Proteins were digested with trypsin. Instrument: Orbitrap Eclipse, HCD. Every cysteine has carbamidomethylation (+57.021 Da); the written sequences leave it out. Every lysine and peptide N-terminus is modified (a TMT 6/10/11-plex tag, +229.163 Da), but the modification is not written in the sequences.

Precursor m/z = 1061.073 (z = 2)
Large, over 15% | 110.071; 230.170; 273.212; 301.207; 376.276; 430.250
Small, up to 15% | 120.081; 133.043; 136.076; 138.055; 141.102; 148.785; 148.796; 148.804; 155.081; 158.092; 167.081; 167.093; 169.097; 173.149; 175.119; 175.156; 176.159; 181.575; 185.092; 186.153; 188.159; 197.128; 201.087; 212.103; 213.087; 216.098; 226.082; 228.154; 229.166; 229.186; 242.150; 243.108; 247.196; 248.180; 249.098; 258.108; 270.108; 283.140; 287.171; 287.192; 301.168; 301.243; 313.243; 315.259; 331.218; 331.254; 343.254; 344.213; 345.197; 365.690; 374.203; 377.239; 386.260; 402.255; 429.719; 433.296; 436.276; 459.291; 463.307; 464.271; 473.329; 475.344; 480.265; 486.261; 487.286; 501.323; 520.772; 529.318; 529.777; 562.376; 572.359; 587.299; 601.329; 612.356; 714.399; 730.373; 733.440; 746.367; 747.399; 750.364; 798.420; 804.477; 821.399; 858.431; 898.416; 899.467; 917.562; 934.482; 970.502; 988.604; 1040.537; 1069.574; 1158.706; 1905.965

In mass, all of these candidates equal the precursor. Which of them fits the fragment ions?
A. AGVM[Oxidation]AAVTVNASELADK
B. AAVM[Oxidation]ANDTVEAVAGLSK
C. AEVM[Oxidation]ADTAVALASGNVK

Final answer: C, AEVM[Oxidation]ADTAVALASGNVK. The counts of b and y ions that match are 3 for A, 3 for B and 10 for C.

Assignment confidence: strong
Assignments:
- y1 +K, 376.276
- y2 +V, 475.344
- y5 +SGN, 733.440
- y6 +A, 804.477
- y7 +L, 917.562
- y8 +A, 988.604
- y10 +AV, 1158.706
- b1 +A, 301.207
- b2 +E, 430.250
- b3 +V, 529.318
- y3-NH3, 572.359
- y13-H2O^2+, 714.399
- b4-CH4SO, 612.356
- b6-CH4SO, 798.420
- b7-CH4SO, 899.467
- b8-CH4SO, 970.502
- b9-CH4SO, 1069.574
- a1, 273.212
- a2, 402.255
- a3, 501.323
- internal ASG, 216.098
- internal AVA, 242.150
- cleaved tag, 230.170